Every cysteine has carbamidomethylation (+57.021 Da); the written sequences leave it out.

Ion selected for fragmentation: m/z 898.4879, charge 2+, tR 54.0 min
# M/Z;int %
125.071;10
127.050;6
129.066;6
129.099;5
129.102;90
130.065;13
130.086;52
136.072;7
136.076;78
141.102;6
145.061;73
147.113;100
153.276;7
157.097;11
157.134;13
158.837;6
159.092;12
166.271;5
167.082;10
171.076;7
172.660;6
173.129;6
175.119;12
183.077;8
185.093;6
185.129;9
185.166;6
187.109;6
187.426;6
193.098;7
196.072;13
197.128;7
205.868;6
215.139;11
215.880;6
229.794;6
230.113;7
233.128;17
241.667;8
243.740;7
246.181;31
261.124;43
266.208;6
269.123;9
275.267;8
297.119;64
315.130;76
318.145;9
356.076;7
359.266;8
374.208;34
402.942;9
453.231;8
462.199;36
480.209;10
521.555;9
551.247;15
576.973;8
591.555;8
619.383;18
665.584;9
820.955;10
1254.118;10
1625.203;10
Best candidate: (+43.01)-TSTFALNNATLPYIVK
Assignment confidence: 40%
Measured neutral mass: 1794.961 Da
Peak labels:
- y1+, 147.113
- y2+, 246.181
- y3+, 359.266
- y5+, 619.383
- b1+, 145.061
- b4+, 480.209
- b5+, 551.247
- y1-H2O+, 129.102
- y1-NH3+, 130.086
- b3-H2O+, 315.130
- b4-H2O+, 462.199
- internal AL-CO, 157.134
- internal AL, 185.129
- internal TL-H2O, 197.128
- internal TL, 215.139
- internal PY-CO, 233.128
- internal PY, 261.124
- internal LPY, 374.208
- imm Y, 136.076

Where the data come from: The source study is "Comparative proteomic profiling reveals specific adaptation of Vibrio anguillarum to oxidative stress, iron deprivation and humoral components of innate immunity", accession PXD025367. The sample was obtained from Vibrio anguillarum. Cleaved with trypsin. Instrument and fragmentation method: Q Exactive, HCD.